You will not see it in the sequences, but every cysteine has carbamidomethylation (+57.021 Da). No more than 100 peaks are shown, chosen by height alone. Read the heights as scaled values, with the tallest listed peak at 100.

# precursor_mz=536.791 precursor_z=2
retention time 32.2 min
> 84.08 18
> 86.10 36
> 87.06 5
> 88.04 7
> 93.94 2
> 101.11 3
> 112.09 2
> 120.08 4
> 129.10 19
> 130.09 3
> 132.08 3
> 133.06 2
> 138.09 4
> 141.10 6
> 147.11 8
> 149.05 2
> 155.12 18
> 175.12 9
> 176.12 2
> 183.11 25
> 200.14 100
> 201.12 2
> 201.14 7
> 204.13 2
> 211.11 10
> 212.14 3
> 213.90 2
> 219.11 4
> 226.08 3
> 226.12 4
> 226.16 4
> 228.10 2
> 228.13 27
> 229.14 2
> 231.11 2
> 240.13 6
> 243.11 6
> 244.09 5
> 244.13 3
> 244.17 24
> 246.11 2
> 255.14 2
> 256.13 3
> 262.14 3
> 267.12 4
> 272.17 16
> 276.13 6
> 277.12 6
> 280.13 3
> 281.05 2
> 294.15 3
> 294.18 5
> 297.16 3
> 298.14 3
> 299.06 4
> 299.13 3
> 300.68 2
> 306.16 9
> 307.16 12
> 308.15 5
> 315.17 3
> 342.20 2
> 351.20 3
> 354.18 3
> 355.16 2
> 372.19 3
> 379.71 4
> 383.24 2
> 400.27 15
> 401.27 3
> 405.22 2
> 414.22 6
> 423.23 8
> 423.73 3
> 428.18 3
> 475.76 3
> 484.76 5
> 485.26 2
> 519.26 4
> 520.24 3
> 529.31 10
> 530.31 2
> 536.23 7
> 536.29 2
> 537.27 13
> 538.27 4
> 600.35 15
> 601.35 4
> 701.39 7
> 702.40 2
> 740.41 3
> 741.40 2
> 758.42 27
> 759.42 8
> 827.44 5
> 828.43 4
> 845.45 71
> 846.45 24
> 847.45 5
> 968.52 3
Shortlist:
1. NLSGTAEKPR - confident
PTMs: none
Formula: C44H77N15O16
Monoisotopic mass: 1071.5673 Da
Intensity explained: 67%
Protein match: Large ribosomal subunit protein uL18 (rplR, Q99S37)
Protein positions: 21-30
Species: Staphylococcus aureus
Measured neutral mass: 1071.567 Da
Cleavage: one end was not made by the enzyme
Fragment ions:
mz,ion
84.08,imm. K-NH3
86.10,imm. L/I
87.06,a1
101.11,imm. K
112.09,imm. R-NH3
175.12,y1
176.12,y1 M+1
183.11,LS-H2O internal
200.14,a2
201.12,LS internal
201.14,a2 M+1
211.11,b2-NH3
226.16,KP internal
228.10,SGT-H2O internal
228.13,b2
229.14,b2 M+1
246.11,SGT internal
255.14,y2-NH3
272.17,y2
297.16,b3-H2O
298.14,b3-NH3
300.68,y5 2+
315.17,b3
342.20,y6-H2O 2+
351.20,y6 2+
354.18,b4-H2O
355.16,b4-NH3
372.19,b4
379.71,y7 2+
383.24,y3-NH3
400.27,y3
401.27,y3 M+1
414.22,y8-H2O 2+
423.23,y8 2+
423.73,y8 2+ M+1
529.31,y4
530.31,y4 M+1
600.35,y5
601.35,y5 M+1
701.39,y6
702.40,y6 M+1
740.41,y7-H2O
741.40,y7-NH3
758.42,y7
759.42,y7 M+1
827.44,y8-H2O
828.43,y8-NH3
845.45,y8
846.45,y8 M+1
847.45,y8 M+2

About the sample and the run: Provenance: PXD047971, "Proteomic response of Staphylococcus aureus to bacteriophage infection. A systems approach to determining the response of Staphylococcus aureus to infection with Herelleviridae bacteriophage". Derived from Staphylococcus aureus. The sample: strain: SA191REV (sequence type 239); material: cells; medium: LB. Digestion enzyme: trypsin. Recorded on Q Exactive HF.